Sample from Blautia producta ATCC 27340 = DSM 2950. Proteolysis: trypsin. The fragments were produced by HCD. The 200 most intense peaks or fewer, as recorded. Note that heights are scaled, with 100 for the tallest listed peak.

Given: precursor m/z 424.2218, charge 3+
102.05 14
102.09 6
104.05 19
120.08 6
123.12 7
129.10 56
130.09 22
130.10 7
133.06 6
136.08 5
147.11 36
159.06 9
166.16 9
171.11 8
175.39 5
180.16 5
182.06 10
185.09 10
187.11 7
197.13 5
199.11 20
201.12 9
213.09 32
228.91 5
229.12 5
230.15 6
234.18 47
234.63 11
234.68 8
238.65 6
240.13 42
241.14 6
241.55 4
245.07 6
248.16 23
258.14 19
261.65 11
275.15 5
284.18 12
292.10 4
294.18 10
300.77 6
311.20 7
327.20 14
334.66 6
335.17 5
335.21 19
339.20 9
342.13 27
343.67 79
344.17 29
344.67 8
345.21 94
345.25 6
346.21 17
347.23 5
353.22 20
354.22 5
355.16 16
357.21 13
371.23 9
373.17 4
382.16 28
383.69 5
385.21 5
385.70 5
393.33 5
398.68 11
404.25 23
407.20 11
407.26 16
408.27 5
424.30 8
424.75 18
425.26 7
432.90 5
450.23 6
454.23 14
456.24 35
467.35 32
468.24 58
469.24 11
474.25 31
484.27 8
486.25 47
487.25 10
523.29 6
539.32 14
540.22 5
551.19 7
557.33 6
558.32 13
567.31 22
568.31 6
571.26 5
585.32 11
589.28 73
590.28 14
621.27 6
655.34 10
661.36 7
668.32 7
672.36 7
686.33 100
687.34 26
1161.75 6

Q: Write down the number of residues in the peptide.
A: Length: 11 residues.

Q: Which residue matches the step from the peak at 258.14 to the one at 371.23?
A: They sit 113.09 apart, and that matches leucine or isoleucine (L/I) (residue mass 113.08).

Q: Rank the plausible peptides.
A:
* EKIDVPDEPTK (99%)

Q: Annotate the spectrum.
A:
a1: 102.05
y1-H2O: 129.10
y1-NH3: 130.09
y1-H2O M+1: 130.10
y1: 147.11
PT-CO internal: 171.11
PD-CO internal: 185.09
VP internal: 197.13
PT internal: 199.11
PD internal: 213.09
y4-NH3(2+): 229.12
a2: 230.15
b4-H2O(2+): 234.63
b2-H2O: 240.13
b2-H2O M+1: 241.14
DE internal: 245.07
y2: 248.16
b2: 258.14
y3-H2O: 327.20
y6-H2O(2+): 334.66
PDE internal: 342.13
y6(2+): 343.67
y6(2+) M+1: 344.17
y6(2+) M+2: 344.67
y3: 345.21
y3 M+1: 346.21
b3-H2O: 353.22
b3-H2O M+1: 354.22
KID internal: 357.21
b3: 371.23
y4-H2O: 456.24
b4-H2O: 468.24
b4-H2O M+1: 469.24
y4: 474.25
b4: 486.25
b4 M+1: 487.25
b5-H2O: 567.31
b5-H2O M+1: 568.31
y5-H2O: 571.26
b5: 585.32
y5: 589.28
y5 M+1: 590.28
y6-H2O: 668.32
y6: 686.33
y6 M+1: 687.34